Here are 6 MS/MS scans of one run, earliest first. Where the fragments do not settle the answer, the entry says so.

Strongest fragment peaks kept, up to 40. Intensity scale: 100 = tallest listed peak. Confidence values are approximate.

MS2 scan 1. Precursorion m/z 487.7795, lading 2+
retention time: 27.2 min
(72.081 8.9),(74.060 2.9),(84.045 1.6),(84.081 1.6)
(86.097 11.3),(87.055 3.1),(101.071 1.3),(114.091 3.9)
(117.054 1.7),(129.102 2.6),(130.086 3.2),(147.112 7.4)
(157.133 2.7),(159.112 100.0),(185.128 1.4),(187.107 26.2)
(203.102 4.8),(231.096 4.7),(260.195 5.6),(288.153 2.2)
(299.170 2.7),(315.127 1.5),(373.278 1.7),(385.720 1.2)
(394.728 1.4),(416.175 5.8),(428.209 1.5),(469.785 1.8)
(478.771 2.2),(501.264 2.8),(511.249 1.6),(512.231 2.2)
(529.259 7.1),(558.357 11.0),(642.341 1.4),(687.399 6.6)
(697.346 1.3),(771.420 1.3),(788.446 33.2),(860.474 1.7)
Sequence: SVTEANIIK, probability 99%
Mods: none
Intensity explained: 90%
Taxon: Saccharomyces cerevisiae
Annotated peaks:
(72.081 8.9) <V immonium>,(74.060 2.9) <T immonium>,(84.045 1.6) <E-18 immonium>,(84.081 1.6) <K-17 immonium>
(86.097 11.3) <L/I immonium>,(87.055 3.1) <N immonium>,(101.071 1.3) <none>,(114.091 3.9) <none>
(117.054 1.7) <none>,(129.102 2.6) <y1-18>,(130.086 3.2) <y1-17>,(147.112 7.4) <y1>
(157.133 2.7) <none>,(159.112 100.0) <a2>,(185.128 1.4) <none>,(187.107 26.2) <b2>
(203.102 4.8) <internal TE-28>,(231.096 4.7) <internal TE>,(260.195 5.6) <y2>,(288.153 2.2) <b3>
(299.170 2.7) <internal ANI>,(315.127 1.5) <internal EAN>,(373.278 1.7) <y3>,(385.720 1.2) <y7-18^2>
(394.728 1.4) <y7^2>,(416.175 5.8) <internal TEAN>,(428.209 1.5) <internal EANI>,(469.785 1.8) <none>
(478.771 2.2) <precursor-18^2>,(501.264 2.8) <none>,(511.249 1.6) <none>,(512.231 2.2) <none>
(529.259 7.1) <none>,(558.357 11.0) <y5>,(642.341 1.4) <none>,(687.399 6.6) <y6>
(697.346 1.3) <b7-18>,(771.420 1.3) <y7-17>,(788.446 33.2) <y7>,(860.474 1.7) <none>

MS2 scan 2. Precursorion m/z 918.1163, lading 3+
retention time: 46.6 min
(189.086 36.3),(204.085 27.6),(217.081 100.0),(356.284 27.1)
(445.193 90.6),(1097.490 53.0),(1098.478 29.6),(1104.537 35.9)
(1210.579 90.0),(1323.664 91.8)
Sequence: SELDVGNTNAANQIILSSSSSEEEKK isolated at M+2, probability 20%; alternatively SELDVGN[+0.9840]TNAANQIILSSSSSEEEKK isolated at M+1, probability 15%; alternatively SELDVGNTNAAN[+0.9840]QIILSSSSSEEEKK isolated at M+1, probability 10%; alternatively SELDVGNTN[+0.9840]AANQIILSSSSSEEEKK isolated at M+1, probability 10%
The 1 Da shift has two readings: isotope or deamidation.
Annotated peaks (top candidate):
(189.086 36.3) <a2>,(204.085 27.6) <none>,(217.081 100.0) <b2>,(356.284 27.1) <none>
(445.193 90.6) <b4>,(1097.490 53.0) <y10>,(1098.478 29.6) <none>,(1104.537 35.9) <none>
(1210.579 90.0) <y11>,(1323.664 91.8) <y12>

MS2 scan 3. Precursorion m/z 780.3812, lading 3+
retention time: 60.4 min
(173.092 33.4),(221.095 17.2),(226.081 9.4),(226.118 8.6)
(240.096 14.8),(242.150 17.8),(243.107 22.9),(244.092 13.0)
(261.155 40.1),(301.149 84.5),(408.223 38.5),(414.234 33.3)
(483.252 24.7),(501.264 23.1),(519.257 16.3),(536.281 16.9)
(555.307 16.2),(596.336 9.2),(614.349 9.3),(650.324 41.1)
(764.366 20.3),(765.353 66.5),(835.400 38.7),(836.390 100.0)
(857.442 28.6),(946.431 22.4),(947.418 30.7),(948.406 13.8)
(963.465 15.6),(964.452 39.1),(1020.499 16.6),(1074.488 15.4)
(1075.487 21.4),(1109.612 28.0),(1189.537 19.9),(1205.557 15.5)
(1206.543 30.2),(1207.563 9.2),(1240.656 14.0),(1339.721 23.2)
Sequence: TAQLSLQDYLNQQAN[+0.9840]NQFNK, probability 90%
Mods: deamidation on N15
Intensity explained: 71%
Taxon: Saccharomyces cerevisiae
Annotated peaks:
(173.092 33.4) <b2>,(221.095 17.2) <none>,(226.081 9.4) <none>,(226.118 8.6) <none>
(240.096 14.8) <none>,(242.150 17.8) <internal QL>,(243.107 22.9) <internal NQ>,(244.092 13.0) <internal QD>
(261.155 40.1) <y2>,(301.149 84.5) <b3>,(408.223 38.5) <y3>,(414.234 33.3) <b4>
(483.252 24.7) <b5-18>,(501.264 23.1) <b5>,(519.257 16.3) <y4-17>,(536.281 16.9) <y4>
(555.307 16.2) <none>,(596.336 9.2) <b6-18>,(614.349 9.3) <b6>,(650.324 41.1) <y5>
(764.366 20.3) <none>,(765.353 66.5) <y6>,(835.400 38.7) <none>,(836.390 100.0) <y7>
(857.442 28.6) <b8>,(946.431 22.4) <none>,(947.418 30.7) <y8-17>,(948.406 13.8) <none>
(963.465 15.6) <none>,(964.452 39.1) <y8>,(1020.499 16.6) <b9>,(1074.488 15.4) <none>
(1075.487 21.4) <y9-17>,(1109.612 28.0) <none>,(1189.537 19.9) <none>,(1205.557 15.5) <none>
(1206.543 30.2) <y10>,(1207.563 9.2) <none>,(1240.656 14.0) <none>,(1339.721 23.2) <none>

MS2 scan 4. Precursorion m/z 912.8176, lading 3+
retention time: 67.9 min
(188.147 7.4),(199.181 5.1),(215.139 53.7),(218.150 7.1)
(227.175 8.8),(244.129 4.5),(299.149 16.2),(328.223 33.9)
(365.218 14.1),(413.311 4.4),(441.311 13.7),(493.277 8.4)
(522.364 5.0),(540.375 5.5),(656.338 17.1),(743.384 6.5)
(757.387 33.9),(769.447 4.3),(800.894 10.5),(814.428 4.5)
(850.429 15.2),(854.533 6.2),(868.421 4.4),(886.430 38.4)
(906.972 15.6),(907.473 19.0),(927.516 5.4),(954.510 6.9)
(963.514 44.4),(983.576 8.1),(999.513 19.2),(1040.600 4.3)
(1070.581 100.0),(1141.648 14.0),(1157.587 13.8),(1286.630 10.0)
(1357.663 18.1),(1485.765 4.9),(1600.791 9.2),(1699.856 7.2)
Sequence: MTAGNRRGLLVPTQTTDQELQHLR isolated at M+1, probability 35%; alternatively LEKSIDGILSDYQILKNSEPQFAK, probability 5%
More than one sequence is compatible with the scan.
Annotated peaks (top candidate):
(188.147 7.4) <none>,(199.181 5.1) <none>,(215.139 53.7) <none>,(218.150 7.1) <none>
(227.175 8.8) <none>,(244.129 4.5) <none>,(299.149 16.2) <none>,(328.223 33.9) <none>
(365.218 14.1) <none>,(413.311 4.4) <none>,(441.311 13.7) <none>,(493.277 8.4) <none>
(522.364 5.0) <none>,(540.375 5.5) <none>,(656.338 17.1) <none>,(743.384 6.5) <none>
(757.387 33.9) <none>,(769.447 4.3) <none>,(800.894 10.5) <none>,(814.428 4.5) <none>
(850.429 15.2) <none>,(854.533 6.2) <none>,(868.421 4.4) <none>,(886.430 38.4) <none>
(906.972 15.6) <b17^2>,(907.473 19.0) <b17^2+i>,(927.516 5.4) <none>,(954.510 6.9) <none>
(963.514 44.4) <none>,(983.576 8.1) <none>,(999.513 19.2) <none>,(1040.600 4.3) <none>
(1070.581 100.0) <b10>,(1141.648 14.0) <none>,(1157.587 13.8) <none>,(1286.630 10.0) <none>
(1357.663 18.1) <none>,(1485.765 4.9) <none>,(1600.791 9.2) <none>,(1699.856 7.2) <none>

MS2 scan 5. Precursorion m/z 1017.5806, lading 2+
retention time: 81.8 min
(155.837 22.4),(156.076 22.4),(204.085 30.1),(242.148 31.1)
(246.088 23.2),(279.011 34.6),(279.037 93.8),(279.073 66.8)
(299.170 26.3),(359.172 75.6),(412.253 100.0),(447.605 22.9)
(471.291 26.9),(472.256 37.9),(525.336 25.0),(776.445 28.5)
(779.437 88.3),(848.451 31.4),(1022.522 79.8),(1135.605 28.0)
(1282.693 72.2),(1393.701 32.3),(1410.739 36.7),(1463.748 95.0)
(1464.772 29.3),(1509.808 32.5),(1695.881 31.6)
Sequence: IGLQIVQFINEPSAALLAH, probability 90%
Mods: none
Intensity explained: 41%
Taxon: Saccharomyces cerevisiae
Annotated peaks:
(155.837 22.4) <none>,(156.076 22.4) <y1>,(204.085 30.1) <none>,(242.148 31.1) <internal LQ>
(246.088 23.2) <none>,(279.011 34.6) <none>,(279.037 93.8) <none>,(279.073 66.8) <none>
(299.170 26.3) <internal GLQ>,(359.172 75.6) <none>,(412.253 100.0) <b4>,(447.605 22.9) <none>
(471.291 26.9) <none>,(472.256 37.9) <none>,(525.336 25.0) <b5>,(776.445 28.5) <none>
(779.437 88.3) <y8>,(848.451 31.4) <none>,(1022.522 79.8) <y10>,(1135.605 28.0) <y11>
(1282.693 72.2) <none>,(1393.701 32.3) <y13-17>,(1410.739 36.7) <y13>,(1463.748 95.0) <none>
(1464.772 29.3) <none>,(1509.808 32.5) <y14>,(1695.881 31.6) <none>

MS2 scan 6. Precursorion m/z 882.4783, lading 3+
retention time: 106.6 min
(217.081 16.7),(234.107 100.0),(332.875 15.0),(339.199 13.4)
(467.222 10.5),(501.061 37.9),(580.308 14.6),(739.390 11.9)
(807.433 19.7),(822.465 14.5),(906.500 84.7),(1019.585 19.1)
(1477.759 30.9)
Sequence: HTLDIINVLTDQNPIQVVVDAITN, probability 90%
Mods: none
Intensity explained: 83%
Taxon: Saccharomyces cerevisiae
Annotated peaks:
(217.081 16.7) <y2-17>,(234.107 100.0) <y2>,(332.875 15.0) <none>,(339.199 13.4) <internal PIQ>
(467.222 10.5) <b4>,(501.061 37.9) <none>,(580.308 14.6) <b5>,(739.390 11.9) <b13^2>
(807.433 19.7) <b7>,(822.465 14.5) <none>,(906.500 84.7) <b8>,(1019.585 19.1) <b9>
(1477.759 30.9) <b13>

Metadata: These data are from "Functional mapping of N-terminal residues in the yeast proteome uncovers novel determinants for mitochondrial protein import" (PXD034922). Material from Saccharomyces cerevisiae was analysed. Sample conditions: strain: BY4741; material: cells; genotype: MAK3-protein A tagged; treatment: bait Mak3p (NatC); extract: IgG affinity purification of translating ribosomes (sel-TRAP). The digestion used trypsin. Spectra were acquired by HCD fragmentation; the instrument was Q Exactive.